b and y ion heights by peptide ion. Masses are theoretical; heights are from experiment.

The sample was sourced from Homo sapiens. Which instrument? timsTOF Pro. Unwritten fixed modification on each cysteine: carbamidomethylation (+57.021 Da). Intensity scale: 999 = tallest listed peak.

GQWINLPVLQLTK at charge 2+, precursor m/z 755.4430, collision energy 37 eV
- 361.245   153 [y3]
- 372.167   391 [b3]
- 485.251   319 [b4]
- 489.303   302 [y4]
- 599.294   251 [b5]
- 602.387   42 [y5]
- 701.456   255 [y6]
- 712.378   395 [b6]
- 798.508   999 [y7]
- 911.592   395 [y8]
- 1021.583   187 [b9]
- 1025.635   153 [y9]
- 1138.719   217 [y10]
- 1324.799   149 [y11]

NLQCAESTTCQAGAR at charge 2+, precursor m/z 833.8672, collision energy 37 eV
- 303.178   999 [y3]
- 356.193   908 [b3]
- 374.215   409 [y4]
- 502.273   601 [y5]
- 516.224   556 [b4]
- 587.261   386 [b5]
- 662.304   488 [y6]
- 716.303   488 [b6]
- 763.352   375 [y7]
- 864.399   931 [y8]
- 904.383   250 [b8]
- 951.431   397 [y9]
- 1080.474   670 [y10]
- 1151.511   590 [y11]
- 1311.542   340 [y12]

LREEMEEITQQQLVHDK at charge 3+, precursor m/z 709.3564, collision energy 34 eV
- 262.140   446 [y2]
- 394.684   344 [b6(2+)]
- 399.199   999 [y3]
- 434.238   542 [y7(2+)]
- 459.205   277 [b7(2+)]
- 498.267   350 [y4]
- 528.278   310 [b4]
- 548.791   739 [y9(2+)]
- 566.271   722 [b9(2+)]
- 605.333   581 [y10(2+)]
- 611.351   683 [y5]
- 659.318   497 [b5]
- 694.330   277 [b11(2+)]
- 734.376   164 [y12(2+)]
- 739.410   299 [y6]
- 758.359   514 [b12(2+)]
- 788.361   863 [b6]
- 867.468   333 [y7]
- 917.403   892 [b7]
- 928.938   282 [y15(2+)]
- 932.965   265 [b15(2+)]
- 990.478   406 [b16(2+)]
- 995.527   344 [y8]
- 1030.487   277 [b8]
- 1096.575   564 [y9]
- 1131.535   372 [b9]
- 1259.594   124 [b10]

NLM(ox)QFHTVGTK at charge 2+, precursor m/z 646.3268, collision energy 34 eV
- 305.182   999 [y3]
- 375.170   877 [b3]
- 404.250   581 [y4]
- 503.228   642 [b4]
- 505.298   683 [y5]
- 642.357   418 [y6]
- 650.297   122 [b5]
- 789.425   112 [y7]
- 888.403   642 [b7]
- 917.484   479 [y8]
- 987.472   112 [b8]
- 1064.519   428 [y9]
- 1145.541   255 [b10]

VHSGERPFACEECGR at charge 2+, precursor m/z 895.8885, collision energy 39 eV
- 324.167   769 [b3]
- 392.171   480 [y3]
- 521.214   999 [y4]
- 666.332   769 [b6]
- 810.287   350 [y6]
- 981.490   250 [b9]
- 1028.392   380 [y8]
- 1467.610   110 [y12]

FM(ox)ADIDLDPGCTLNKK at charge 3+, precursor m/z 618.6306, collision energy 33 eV
- 275.208   290 [y2]
- 295.111   509 [b2]
- 366.148   567 [b3]
- 389.251   412 [y3]
- 459.247   999 [y8(2+)]
- 481.175   458 [b4]
- 502.335   303 [y4]
- 516.761   142 [y9(2+)]
- 594.259   464 [b5]
- 603.382   361 [y5]
- 630.816   400 [y11(2+)]
- 687.358   419 [y12(2+)]
- 709.286   348 [b6]
- 744.872   380 [y13(2+)]
- 763.413   425 [y6]
- 780.390   516 [y14(2+)]
- 820.435   316 [y7]
- 822.370   264 [b7]
- 854.389   406 [b15(2+)]
- 917.487   896 [y8]
- 937.397   161 [b8]
- 1032.514   129 [y9]
- 1034.450   284 [b9]
- 1145.598   342 [y10]
- 1260.625   193 [y11]

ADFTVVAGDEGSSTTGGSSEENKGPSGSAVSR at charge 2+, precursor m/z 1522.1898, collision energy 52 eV
- 361.219   637 [y3]
- 435.187   827 [b4]
- 576.310   999 [y6]
- 633.324   689 [b6]
- 663.342   465 [y7]
- 760.395   413 [y8]
- 817.416   379 [y9]
- 876.410   620 [b9]
- 1059.554   413 [y11]

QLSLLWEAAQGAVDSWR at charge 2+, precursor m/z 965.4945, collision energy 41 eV
- 242.150   292 [b2]
- 329.182   292 [b3]
- 361.198   658 [y2]
- 442.266   837 [b4]
- 448.230   439 [y3]
- 555.350   999 [b5]
- 563.257   528 [y4]
- 662.326   739 [y5]
- 733.363   731 [y6]
- 741.429   219 [b6]
- 790.384   942 [y7]
- 870.472   439 [b7]
- 918.443   715 [y8]
- 941.509   495 [b8]
- 989.480   195 [y9]
- 1012.546   203 [b9]
- 1060.517   398 [y10]
- 1140.605   357 [b10]
- 1189.560   406 [y11]
- 1197.626   227 [b11]
- 1375.639   471 [y12]
- 1482.759   219 [b14]
- 1488.723   268 [y13]
- 1688.839   463 [y15]

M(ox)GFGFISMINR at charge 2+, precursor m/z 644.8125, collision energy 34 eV
- 352.133   907 [b3]
- 533.286   384 [y4]
- 620.318   323 [y5]
- 669.307   999 [b6]
- 733.403   338 [y6]
- 880.471   476 [y7]
- 937.492   522 [y8]
- 1084.561   230 [y9]

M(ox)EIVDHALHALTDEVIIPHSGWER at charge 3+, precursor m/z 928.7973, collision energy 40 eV
- 277.085   696 [b2]
- 390.169   419 [b3]
- 434.707   544 [y7(2+)]
- 489.238   98 [b4]
- 491.249   553 [y8(2+)]
- 567.274   999 [b10(2+)]
- 623.816   740 [b11(2+)]
- 634.294   437 [y5]
- 661.846   624 [y11(2+)]
- 719.360   535 [y12(2+)]
- 741.324   508 [b6]
- 796.375   348 [b14(2+)]
- 826.426   357 [y14(2+)]
- 845.909   606 [b15(2+)]
- 861.944   339 [y15(2+)]
- 868.406   714 [y7]
- 902.451   464 [b16(2+)]
- 925.445   196 [b8]
- 930.474   544 [y16(2+)]
- 958.993   500 [b17(2+)]
- 981.490   892 [y8]
- 1007.519   464 [b18(2+)]
- 1062.504   321 [b9]
- 1094.574   205 [y9]
- 1305.636   98 [b23(2+)]
- 1437.712   89 [y12]

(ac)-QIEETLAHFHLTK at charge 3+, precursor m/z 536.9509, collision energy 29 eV
- 361.245   451 [y3]
- 391.719   866 [y6(2+)]
- 427.238   610 [y7(2+)]
- 498.303   610 [y4]
- 534.303   999 [y9(2+)]
- 598.825   946 [y10(2+)]
- 645.372   371 [y5]
- 681.346   433 [b11(2+)]
- 782.431   230 [y6]
- 853.468   371 [y7]
- 1067.600   362 [y9]

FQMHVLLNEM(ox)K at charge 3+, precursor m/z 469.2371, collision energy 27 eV
- 272.620   517 [b4(2+)]
- 276.134   372 [b2]
- 294.148   418 [y2]
- 322.155   366 [b5(2+)]
- 407.175   250 [b3]
- 423.191   360 [y3]
- 500.268   331 [y8(2+)]
- 537.234   511 [y4]
- 544.234   883 [b4]
- 565.788   999 [y9(2+)]
- 629.818   290 [y10(2+)]
- 643.302   575 [b5]
- 650.318   546 [y5]
- 756.386   285 [b6]
- 763.402   430 [y6]
- 862.470   290 [y7]
- 869.470   122 [b7]
- 983.513   58 [b8]
- 999.529   314 [y8]

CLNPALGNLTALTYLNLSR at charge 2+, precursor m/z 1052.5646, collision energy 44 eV
- 262.151   773 [y2]
- 274.122   752 [b2]
- 375.235   237 [y3]
- 388.165   814 [b3]
- 485.218   525 [b4]
- 489.278   999 [y4]
- 556.255   422 [b5]
- 602.362   247 [y5]
- 669.339   422 [b6]
- 726.360   391 [b7]
- 765.425   227 [y6]
- 840.403   587 [b8]
- 866.473   381 [y7]
- 953.487   474 [b9]
- 979.557   917 [y8]
- 1050.594   103 [y9]
- 1054.535   484 [b10]
- 1264.726   103 [y11]
- 1378.769   628 [y12]
- 1435.790   268 [y13]